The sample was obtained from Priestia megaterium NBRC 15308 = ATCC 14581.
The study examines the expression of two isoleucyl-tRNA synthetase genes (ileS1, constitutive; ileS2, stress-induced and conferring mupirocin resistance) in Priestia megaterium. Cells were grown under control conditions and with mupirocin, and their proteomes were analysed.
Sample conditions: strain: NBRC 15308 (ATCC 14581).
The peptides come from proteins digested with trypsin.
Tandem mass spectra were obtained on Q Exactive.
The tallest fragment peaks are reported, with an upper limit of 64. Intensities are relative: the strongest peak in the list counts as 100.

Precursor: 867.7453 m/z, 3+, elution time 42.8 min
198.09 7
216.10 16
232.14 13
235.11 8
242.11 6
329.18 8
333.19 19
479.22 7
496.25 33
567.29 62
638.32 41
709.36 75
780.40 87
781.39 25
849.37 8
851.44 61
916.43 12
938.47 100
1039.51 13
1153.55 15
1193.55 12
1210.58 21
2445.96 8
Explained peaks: y3 (333.19), y4 (496.25), y5 (567.29), y6 (638.32), y7 (709.36), y8 (780.40), y9 (851.44), y10 (938.47), y11 (1039.51), y12 (1153.55), y13 (1210.58), b3 (329.18), b9 (916.43), y4-17 (479.22), y13-17 (1193.55), internal-NT-18 (198.09), internal-NT (216.10), internal-AY (235.11)
Best hit: AKEEGSNTVICASTGNTSAAAAAYASR
Estimated confidence: 99%
Theoretical neutral mass: 2600.2137 Da; Error: +0.2 ppm; Backbone bonds with an ion: 13 of 26